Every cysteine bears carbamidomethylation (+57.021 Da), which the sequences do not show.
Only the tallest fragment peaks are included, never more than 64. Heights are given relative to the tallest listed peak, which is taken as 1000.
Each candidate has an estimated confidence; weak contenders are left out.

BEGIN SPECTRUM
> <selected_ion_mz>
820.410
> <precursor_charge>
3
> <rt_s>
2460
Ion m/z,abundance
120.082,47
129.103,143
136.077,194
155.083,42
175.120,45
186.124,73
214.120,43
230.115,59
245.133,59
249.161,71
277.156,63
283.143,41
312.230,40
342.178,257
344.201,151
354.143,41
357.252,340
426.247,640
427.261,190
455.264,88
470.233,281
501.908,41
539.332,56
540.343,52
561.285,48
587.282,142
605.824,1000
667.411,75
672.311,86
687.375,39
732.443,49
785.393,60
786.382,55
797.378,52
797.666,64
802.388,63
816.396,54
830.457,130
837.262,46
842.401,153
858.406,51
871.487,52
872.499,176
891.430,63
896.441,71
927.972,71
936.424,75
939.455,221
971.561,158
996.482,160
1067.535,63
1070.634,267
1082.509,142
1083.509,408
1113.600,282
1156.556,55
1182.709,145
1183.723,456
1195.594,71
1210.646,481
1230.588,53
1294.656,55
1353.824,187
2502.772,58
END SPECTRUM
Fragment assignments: 136.077 imm. Y, 175.120 y1, 230.115 int SAA, 249.161 a2, 277.156 b2, 426.247 y4, 539.332 y5, 605.824 y10++, 802.388 b8-H2O, 830.457 y7, 891.430 b9, 1113.600 y9, 1210.646 y10, 1230.588 b12-H2O
Proposed peptides:
1. YLGQSAAEAQTQPPWYQLPPGR with an M+1 precursor 85%
Mods: none; Elemental formula: C112H164N30O33; Calculated mass: 2457.2077 Da; Intensity explained: 36%; Cleavages seen: 8 of 21; From protein: Leukocyte receptor cluster member 1 (LENG1, Q96BZ8); Residues: 116-137; Taxon: Homo sapiens; Order not fixed by the main ion series: Y1-L2, G3-A9, Q10-Q12, P14-W15, Y16-Q17, P19-G21

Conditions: The sample was obtained from Homo sapiens. The experiment used HCD for fragmentation.